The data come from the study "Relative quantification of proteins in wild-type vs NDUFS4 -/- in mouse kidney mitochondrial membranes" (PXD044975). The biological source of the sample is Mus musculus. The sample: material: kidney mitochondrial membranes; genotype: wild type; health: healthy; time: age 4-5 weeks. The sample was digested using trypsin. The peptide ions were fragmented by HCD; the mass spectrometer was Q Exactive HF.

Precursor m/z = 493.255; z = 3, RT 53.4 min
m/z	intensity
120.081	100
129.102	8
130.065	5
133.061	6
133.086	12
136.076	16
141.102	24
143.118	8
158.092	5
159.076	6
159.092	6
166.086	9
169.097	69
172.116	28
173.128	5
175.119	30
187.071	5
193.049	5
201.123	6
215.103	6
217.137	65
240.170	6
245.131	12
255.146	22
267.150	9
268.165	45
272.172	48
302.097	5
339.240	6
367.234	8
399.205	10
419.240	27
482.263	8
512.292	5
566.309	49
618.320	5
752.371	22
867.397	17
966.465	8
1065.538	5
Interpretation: MIPAVVDGEFFPR
Probability correct: 0.99
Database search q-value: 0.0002
Peaks accounted for:
120.081	100	imm F
129.102	8	?
130.065	5	?
133.061	6	?
133.086	12	?
136.076	16	?
141.102	24	int PA-CO
143.118	8	?
158.092	5	y_1-NH3
159.076	6	int GE-CO
159.092	6	?
166.086	9	?
169.097	69	int PA
172.116	28	?
173.128	5	?
175.119	30	y_1
187.071	5	int GE
193.049	5	?
201.123	6	?
215.103	6	int VD
217.137	65	a_2
240.170	6	?
245.131	12	b_2
255.146	22	y_2-NH3
267.150	9	?
268.165	45	int PAV
272.172	48	y_2
302.097	5	int DGE
339.240	6	?
367.234	8	int PAVV
399.205	10	?
419.240	27	y_3
482.263	8	int PAVVD
512.292	5	b_5
566.309	49	y_4
618.320	5	?
752.371	22	y_6
867.397	17	y_7
966.465	8	y_8
1065.538	5	y_9